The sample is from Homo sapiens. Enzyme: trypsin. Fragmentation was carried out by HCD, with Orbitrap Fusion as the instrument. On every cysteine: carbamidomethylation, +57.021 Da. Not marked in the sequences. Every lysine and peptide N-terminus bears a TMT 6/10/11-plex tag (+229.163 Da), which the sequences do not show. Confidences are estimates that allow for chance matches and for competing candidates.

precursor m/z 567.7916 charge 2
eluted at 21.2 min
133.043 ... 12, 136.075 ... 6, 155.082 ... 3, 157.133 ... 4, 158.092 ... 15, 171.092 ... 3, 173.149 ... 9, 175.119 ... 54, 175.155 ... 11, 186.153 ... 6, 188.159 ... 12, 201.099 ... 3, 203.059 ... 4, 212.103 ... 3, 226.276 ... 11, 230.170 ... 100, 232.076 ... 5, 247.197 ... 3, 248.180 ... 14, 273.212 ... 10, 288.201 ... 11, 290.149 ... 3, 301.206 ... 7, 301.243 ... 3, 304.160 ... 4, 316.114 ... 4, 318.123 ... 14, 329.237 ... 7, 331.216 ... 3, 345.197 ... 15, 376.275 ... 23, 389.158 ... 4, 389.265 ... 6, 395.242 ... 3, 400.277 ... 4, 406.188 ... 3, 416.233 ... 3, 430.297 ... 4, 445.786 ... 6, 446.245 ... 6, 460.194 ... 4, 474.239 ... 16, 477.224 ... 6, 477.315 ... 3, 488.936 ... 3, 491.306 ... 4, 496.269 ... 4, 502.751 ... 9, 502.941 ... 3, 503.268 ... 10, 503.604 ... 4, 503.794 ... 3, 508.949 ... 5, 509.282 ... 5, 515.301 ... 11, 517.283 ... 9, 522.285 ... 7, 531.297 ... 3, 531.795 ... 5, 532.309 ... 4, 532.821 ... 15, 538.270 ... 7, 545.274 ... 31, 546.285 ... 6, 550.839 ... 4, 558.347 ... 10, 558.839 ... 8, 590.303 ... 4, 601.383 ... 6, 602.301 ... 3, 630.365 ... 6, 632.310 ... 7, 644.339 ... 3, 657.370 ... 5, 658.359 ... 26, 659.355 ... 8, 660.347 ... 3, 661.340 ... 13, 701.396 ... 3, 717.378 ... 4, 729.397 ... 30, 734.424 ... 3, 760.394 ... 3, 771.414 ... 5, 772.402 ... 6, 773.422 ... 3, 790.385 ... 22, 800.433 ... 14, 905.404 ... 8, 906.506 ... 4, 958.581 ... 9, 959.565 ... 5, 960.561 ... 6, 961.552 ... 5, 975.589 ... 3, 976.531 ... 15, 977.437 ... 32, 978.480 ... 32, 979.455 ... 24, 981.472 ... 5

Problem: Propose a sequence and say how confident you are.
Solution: DEAIAACR
How sure: 0.99

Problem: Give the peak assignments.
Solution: 230.170 [tag ion]; 175.119 [y1]; 545.274 [b3]; 729.397 [b5]; 658.359 [b4]; 790.385 [y7]; 474.239 [b2]; 345.197 [b1]; 158.092 [y1-17]; 318.123 [y2-17]; 800.433 [b6]; 661.340 [y6]; 133.043 [immonium C(cam)]; 517.283 [a3]; 477.224 [y4]; 446.245 [a2]; 630.365 [a4]; 460.194 [y4-17]; 389.158 [y3-17]; 590.303 [y5]; 406.188 [y3]

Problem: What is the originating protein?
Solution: Methionine aminopeptidase 1D, mitochondrial (METAP1D, Q6UB28), residues 215 to 222.

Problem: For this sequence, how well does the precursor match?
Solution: The theoretical value, m/z 567.7924, yields a relative error of -1.4 ppm.

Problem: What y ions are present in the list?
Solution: y1, y3, y4, y5, y6 and y7.

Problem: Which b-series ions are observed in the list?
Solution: b1, b2, b3, b4, b5 and b6.